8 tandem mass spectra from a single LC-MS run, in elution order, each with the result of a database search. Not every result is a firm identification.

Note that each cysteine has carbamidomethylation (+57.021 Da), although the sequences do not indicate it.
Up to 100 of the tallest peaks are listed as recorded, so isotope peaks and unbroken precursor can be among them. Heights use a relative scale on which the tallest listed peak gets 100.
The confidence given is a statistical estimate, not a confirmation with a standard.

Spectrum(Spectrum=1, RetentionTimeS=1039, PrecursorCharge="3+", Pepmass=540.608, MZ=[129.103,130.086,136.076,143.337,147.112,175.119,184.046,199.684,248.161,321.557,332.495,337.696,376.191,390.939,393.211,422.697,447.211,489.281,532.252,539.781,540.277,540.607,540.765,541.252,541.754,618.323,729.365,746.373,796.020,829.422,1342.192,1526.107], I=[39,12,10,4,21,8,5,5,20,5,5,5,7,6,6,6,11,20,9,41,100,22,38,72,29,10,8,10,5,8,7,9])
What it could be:
  KDYQAHTVAEVETK at M+1	low
Precursor neutral mass: 1618.802 Da (M+1 peak)
Assigned peaks:
540.28,p+++
129.10,y1-H2O
540.61,p+++ 13C
147.11,y1
248.16,y2
130.09,y1-NH3
136.08,Imm-Y
422.70,b7++

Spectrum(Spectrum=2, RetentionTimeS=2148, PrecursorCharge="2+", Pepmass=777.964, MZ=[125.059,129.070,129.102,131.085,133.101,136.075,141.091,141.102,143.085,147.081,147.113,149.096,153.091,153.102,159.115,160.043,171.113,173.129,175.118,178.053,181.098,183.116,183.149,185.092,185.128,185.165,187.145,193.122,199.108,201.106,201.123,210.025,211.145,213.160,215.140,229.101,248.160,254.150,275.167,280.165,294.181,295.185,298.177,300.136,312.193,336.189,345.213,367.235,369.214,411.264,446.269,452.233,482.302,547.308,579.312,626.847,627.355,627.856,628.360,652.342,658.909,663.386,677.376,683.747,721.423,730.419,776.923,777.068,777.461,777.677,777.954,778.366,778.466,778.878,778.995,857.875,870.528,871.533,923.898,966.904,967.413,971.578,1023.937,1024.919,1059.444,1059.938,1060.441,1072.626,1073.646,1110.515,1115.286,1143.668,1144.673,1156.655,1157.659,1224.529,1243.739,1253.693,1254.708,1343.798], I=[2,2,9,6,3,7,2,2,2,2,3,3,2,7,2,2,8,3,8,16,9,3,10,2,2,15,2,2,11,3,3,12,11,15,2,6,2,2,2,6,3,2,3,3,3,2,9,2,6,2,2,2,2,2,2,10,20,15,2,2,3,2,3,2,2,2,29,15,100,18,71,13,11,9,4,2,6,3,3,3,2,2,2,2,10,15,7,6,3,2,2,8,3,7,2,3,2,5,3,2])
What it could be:
  IPTVATTPIITTPTK at M+1	very high
Formula: C71H124N16O22; Calculated monoisotopic mass: 1552.9076 Da; Intensity explained: 27%; Backbone bonds with an ion: 11 of 14; From protein: WAPL domain-containing protein (DDB_G0281709, Q54TJ5); Organism: Dictyostelium discoideum; Precursor neutral mass: 1553.913 Da (M+1 peak)
Assigned peaks:
777.46,p++
211.15,b2
183.15,a2
129.10,y1-H2O
345.21,y3
1143.67,y11
870.53,y8
1072.63,y10
147.11,y1
871.53,y8 13C
294.18,b3-H2O
312.19,b3
1144.67,y11 13C
446.27,y4
971.58,y9
1343.80,y13
248.16,y2
663.39,y13-H2O++
482.30,b5
547.31,y5
411.26,b4

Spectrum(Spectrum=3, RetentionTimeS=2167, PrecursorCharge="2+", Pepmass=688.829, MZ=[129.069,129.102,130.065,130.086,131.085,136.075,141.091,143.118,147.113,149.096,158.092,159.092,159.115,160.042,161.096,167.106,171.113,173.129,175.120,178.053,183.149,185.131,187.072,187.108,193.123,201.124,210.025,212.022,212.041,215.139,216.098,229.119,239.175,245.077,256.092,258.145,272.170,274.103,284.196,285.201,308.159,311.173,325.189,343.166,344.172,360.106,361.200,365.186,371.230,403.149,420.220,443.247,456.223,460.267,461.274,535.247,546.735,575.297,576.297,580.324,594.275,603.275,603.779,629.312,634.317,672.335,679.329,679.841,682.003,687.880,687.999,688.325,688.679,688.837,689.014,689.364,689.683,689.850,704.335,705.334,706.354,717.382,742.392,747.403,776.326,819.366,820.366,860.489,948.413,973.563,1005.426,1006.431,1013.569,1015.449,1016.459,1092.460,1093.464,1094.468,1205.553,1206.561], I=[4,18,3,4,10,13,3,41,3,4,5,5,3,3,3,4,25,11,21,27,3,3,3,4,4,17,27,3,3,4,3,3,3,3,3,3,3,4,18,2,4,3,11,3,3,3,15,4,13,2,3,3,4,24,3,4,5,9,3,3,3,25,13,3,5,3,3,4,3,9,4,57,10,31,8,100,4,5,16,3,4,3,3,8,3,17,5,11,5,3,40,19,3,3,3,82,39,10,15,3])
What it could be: unknown
Precursor neutral mass: 1375.643 Da

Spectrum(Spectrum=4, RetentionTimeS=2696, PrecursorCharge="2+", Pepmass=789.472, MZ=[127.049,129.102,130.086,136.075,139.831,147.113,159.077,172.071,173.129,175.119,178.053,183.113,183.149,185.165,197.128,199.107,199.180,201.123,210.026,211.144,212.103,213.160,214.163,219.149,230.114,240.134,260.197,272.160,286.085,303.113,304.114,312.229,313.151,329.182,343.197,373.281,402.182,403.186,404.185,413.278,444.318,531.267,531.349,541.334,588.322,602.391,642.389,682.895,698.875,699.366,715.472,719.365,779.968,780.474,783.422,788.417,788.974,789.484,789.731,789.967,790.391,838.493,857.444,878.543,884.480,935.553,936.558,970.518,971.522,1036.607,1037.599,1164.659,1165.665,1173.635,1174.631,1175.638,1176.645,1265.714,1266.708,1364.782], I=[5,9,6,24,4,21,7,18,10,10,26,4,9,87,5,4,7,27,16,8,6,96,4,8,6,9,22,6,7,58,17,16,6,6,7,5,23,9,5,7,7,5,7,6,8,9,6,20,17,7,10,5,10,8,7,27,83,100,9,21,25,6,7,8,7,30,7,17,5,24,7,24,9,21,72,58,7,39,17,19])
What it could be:
  IVVTGATGYIASAIIK at M+1	very high
Formula: C73H125N17O21; Calculated monoisotopic mass: 1575.9236 Da; Intensity explained: 51%; Backbone bonds with an ion: 13 of 15; From protein: NAD-dependent epimerase/dehydratase family protein (DDB_G0287277, Q54KL2); Organism: Dictyostelium discoideum; Precursor neutral mass: 1576.929 Da (M+1 peak)
Assigned peaks:
213.16,b2
185.17,a2
788.97,p++
1265.71,y13
935.55,y9
201.12,int VT
1164.66,y12
136.08,Imm-Y
1036.61,y10
260.20,y2
147.11,y1
682.90,y14++
1364.78,y14
1266.71,y13 13C
312.23,b3
779.97,p-H2O++
715.47,y7
173.13,int VT-CO
1165.67,y12 13C
602.39,y6
129.10,y1-H2O
780.47,p-H2O++ 13C
878.54,y8
343.20,int IASA
444.32,y4
159.08,int TG
531.35,y5
413.28,b4
936.56,y9 13C
212.10,int TGA-H2O
642.39,b7
230.11,int TGA
329.18,int VTGA
130.09,y1-NH3
272.16,int IAS
541.33,b6
373.28,y3
183.11,int VT-H2O
214.16,b2 13C

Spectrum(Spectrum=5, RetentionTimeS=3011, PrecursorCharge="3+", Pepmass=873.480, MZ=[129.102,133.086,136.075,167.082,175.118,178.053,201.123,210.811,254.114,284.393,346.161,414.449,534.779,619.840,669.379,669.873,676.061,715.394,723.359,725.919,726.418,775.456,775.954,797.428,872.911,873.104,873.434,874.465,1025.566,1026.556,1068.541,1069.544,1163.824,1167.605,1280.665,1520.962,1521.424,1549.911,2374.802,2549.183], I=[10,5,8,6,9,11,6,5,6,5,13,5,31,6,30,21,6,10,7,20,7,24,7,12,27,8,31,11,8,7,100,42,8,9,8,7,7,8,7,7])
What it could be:
  KIIDNIEQAVNVIVPSSPSNPLNR at M+1	high
Formula: C114H193N33O37; Calculated monoisotopic mass: 2616.4235 Da; Intensity explained: 55%; Backbone bonds with an ion: 7 of 23; From protein: Uncharacterized protein (DDB_G0281993, Q54T55); Organism: Dictyostelium discoideum; Precursor neutral mass: 2617.418 Da (M+1 peak)
Assigned peaks:
1068.54,y10
1069.54,y10 13C
534.78,y10++
669.38,b12++
775.46,b14++
725.92,b13++
797.43,y7
1167.61,y11
175.12,y1
1025.57,b9
1549.91,b14
726.42,b13++ 13C
775.95,b14++ 13C
619.84,b11++

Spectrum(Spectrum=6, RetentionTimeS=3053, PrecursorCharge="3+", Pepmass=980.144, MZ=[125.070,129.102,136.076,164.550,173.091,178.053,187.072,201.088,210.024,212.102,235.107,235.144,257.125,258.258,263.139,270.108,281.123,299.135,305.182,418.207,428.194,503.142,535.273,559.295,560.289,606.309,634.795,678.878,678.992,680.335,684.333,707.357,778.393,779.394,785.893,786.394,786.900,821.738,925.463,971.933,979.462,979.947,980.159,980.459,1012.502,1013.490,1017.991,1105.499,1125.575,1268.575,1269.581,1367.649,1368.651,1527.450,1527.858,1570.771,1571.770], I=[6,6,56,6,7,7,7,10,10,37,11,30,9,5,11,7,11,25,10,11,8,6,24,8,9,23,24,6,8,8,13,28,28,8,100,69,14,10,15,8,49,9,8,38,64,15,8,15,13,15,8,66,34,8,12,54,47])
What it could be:
  YVAESIGEQQYVPNSFISFATATESAK at M+1	very high
Formula: C132H197N31O45; Calculated monoisotopic mass: 2936.4080 Da; Intensity explained: 73%; Backbone bonds with an ion: 12 of 26; From protein: Mitochondrial genome maintenance protein mgm101 homolog (mgm101, Q8MYF0); Organism: Dictyostelium discoideum; Precursor neutral mass: 2937.410 Da (M+1 peak)
Assigned peaks:
785.89,y15++
786.39,y15++ 13C
1367.65,b12
1012.50,y10
136.08,Imm-Y
1570.77,y15
1571.77,y15 13C
212.10,int PN
1368.65,b12 13C
235.14,a2
707.36,y7
778.39,y8
299.14,int PNS
535.27,y5
606.31,y6
1268.58,b11
925.46,y9
786.90,y15++ 13C2
1125.58,y11
281.12,int PNS-H2O
235.11,int SF
263.14,b2
305.18,y3
201.09,int AE
257.13,int QQ
779.39,y8 13C
1269.58,b11 13C
680.34,y13++
187.07,int GE
173.09,int AT
129.10,y1-H2O

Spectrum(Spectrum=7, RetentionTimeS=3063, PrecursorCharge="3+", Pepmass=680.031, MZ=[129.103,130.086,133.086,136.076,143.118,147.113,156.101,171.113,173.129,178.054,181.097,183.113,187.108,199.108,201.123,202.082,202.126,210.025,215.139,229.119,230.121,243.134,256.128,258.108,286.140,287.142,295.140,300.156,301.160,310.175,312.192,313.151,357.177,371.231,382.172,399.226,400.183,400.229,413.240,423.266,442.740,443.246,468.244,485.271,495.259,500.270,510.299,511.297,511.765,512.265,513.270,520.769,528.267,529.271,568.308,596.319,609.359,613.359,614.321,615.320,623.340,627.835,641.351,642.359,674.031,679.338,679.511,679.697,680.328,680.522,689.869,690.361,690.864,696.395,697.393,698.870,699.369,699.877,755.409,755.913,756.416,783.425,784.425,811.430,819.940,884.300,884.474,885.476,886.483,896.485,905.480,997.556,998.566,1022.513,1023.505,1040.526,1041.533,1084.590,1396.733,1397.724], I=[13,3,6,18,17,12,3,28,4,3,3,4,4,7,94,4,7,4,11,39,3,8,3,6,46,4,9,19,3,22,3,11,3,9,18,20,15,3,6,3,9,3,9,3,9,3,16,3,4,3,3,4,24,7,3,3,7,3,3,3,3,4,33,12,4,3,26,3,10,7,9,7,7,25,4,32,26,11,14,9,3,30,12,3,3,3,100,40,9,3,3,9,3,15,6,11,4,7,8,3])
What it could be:
  DLGLEIPTNSITSSVSLYK at M+1	very high
Formula: C90H149N21O32; Calculated monoisotopic mass: 2036.0678 Da; Intensity explained: 83%; Backbone bonds with an ion: 14 of 18; From protein: Nuclear pore complex protein DDB_G0274915 (DDB_G0274915, Q555D2); Organism: Dictyostelium discoideum; Precursor neutral mass: 2037.071 Da (M+1 peak)
Assigned peaks:
884.47,y8
201.12,a2
286.14,b3
885.48,y8 13C
229.12,b2
641.35,b6
698.87,y13++
783.43,y7
171.11,int LG
699.37,y13++ 13C
696.40,y6
528.27,b5
310.18,y2
399.23,b4
300.16,int GLE
136.08,Imm-Y
143.12,int LG-CO
400.18,int PTNS
1022.51,b10-H2O
755.41,y14++
129.10,y1-H2O
147.11,y1
784.43,y7 13C
642.36,b6 13C
313.15,int PTN
215.14,int IT
1040.53,b10
699.88,y13++ 13C2
371.23,a4
886.48,y8 13C2
997.56,y9
755.91,y14++ 13C
442.74,y8++
689.87,y13-H2O++
295.14,int PTN-H2O
243.13,int LE
1396.73,y13
1084.59,y10
199.11,int PT
202.13,a2 13C
690.86,y13-NH3++ 13C
609.36,y5
529.27,b5 13C
690.36,y13-NH3++
413.24,int LGLE
1041.53,b10 13C
287.14,b3 13C
697.39,y6 13C
187.11,int SV
202.08,int NS
130.09,y1-NH3
230.12,b2 13C
613.36,a6
181.10,int PT-H2O
819.94,y15++
513.27,int PTNSI
301.16,int GLE 13C
623.34,b6-H2O
423.27,y3
679.70,p+++
500.27,a5
312.19,int IPT
998.57,y9 13C
400.23,b4 13C
756.42,y14++ 13C2

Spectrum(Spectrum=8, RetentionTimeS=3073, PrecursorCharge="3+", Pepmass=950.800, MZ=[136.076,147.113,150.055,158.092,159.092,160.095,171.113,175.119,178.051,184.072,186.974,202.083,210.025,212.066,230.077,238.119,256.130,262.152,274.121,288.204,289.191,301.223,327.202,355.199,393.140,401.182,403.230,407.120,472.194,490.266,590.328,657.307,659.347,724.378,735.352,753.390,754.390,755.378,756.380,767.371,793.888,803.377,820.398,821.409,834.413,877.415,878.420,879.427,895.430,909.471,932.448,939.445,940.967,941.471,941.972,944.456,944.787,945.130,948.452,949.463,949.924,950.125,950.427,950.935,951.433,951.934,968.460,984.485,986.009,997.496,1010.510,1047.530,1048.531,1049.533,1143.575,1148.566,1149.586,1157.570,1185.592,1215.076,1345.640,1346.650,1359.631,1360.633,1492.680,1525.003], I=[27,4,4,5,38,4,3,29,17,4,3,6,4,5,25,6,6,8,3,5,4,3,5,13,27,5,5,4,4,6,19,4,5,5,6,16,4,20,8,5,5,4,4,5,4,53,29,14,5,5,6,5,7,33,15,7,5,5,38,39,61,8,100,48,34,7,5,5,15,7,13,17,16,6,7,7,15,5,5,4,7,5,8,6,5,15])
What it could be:
  SPLNLFDTANGIIGNNNQMVNMSNAAK at M+2	moderate
Precursor neutral mass: 2849.378 Da (M+2 peak)
Assigned peaks:
949.46,y9-NH3 13C
948.45,y9-NH3
941.47,b9-H2O
944.46,p-NH3+++
735.35,y7
490.27,y5
944.79,p-NH3+++ 13C
403.23,y4
1492.68,y14
834.41,y8
289.19,y3
803.38,y15++
147.11,y1

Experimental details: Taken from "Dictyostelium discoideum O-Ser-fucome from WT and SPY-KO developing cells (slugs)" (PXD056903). The sample comes from Dictyostelium discoideum. Anti-FOS antibody bead immunoprecipitation from CHAPS lysate, elution with methylfucoside in urea, reduction, alkylation, LysC/trypsin digestion, C18 cleanup; nanoLC 75 min gradient, Q Exactive Plus, stepped HCD, top 20. Digestion protease: trypsin. Precursors were fragmented using HCD; instrument: Q Exactive Plus.